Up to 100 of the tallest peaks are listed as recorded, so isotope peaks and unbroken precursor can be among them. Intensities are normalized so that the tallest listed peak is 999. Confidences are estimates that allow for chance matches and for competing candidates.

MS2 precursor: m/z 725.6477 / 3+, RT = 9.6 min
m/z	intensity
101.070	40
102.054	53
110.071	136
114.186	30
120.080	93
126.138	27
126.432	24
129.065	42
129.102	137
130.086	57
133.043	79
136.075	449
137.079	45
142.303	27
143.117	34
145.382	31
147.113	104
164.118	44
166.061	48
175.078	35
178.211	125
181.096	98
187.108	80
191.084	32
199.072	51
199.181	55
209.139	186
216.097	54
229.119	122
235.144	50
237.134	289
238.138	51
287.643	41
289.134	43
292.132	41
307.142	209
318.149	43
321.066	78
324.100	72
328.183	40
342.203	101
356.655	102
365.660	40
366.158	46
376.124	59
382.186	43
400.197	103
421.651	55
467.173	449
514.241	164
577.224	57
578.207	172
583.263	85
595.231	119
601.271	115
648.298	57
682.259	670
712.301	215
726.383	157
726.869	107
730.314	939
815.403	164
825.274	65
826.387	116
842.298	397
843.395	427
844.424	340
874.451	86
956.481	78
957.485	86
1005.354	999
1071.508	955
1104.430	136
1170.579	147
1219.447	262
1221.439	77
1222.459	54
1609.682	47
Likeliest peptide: HVYNSELLDVYC[Carbamidomethyl]SQC[Carbamidomethyl]C[Carbamidomethyl]K
Confidence: 0.99
Chemical formula: C91H139N25O31S3
Calculated mass: 2173.9231 Da
Precursor mass error: -0.8 ppm
Share of listed intensity explained: 81%
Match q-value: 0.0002
Residues whose order the peaks leave open: H1-V2
Peak labels: 147.11 y1; 307.14 y2; 467.17 y3; 595.23 y4; 682.26 y5; 842.30 y6; 421.65 y6(2+); 1005.35 y7; 1104.43 y8; 1219.45 y9; 237.13 b2; 400.20 b3; 514.24 b4; 601.27 b5; 730.31 b6; 365.66 b6(2+); 843.40 b7; 956.48 b8; 1071.51 b9; 1170.58 b10; 129.10 y1-H2O; 130.09 y1-NH3; 289.13 y2-H2O; 577.22 y4-H2O; 578.21 y4-NH3; 825.27 y6-NH3; 382.19 b3-H2O; 583.26 b5-H2O; 292.13 b5-H2O(2+); 712.30 b6-H2O; 356.66 b6-H2O(2+); 209.14 a2; 815.40 a7; 216.10 internal SQ; 229.12 internal LD; 321.07 internal C[Carbamidomethyl]C[Carbamidomethyl]; 324.10 internal YC[Carbamidomethyl]; 342.20 internal LLD; 101.07 Q immonium; 102.05 E immonium; 110.07 H immonium; 133.04 C(cam) immonium; 136.08 Y immonium; 137.08 Y immonium 13C; 238.14 b2 13C; 957.49 b8 13C

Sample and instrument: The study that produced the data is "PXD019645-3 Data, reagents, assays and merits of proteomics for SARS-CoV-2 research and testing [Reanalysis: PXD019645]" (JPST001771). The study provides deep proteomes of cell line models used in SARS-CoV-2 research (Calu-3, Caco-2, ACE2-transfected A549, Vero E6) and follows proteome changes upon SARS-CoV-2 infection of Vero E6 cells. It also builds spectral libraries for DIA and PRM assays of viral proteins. Conditions of this sample: material: cells. The digesting enzyme was trypsin. Mass spectrometer: Orbitrap Fusion Lumos.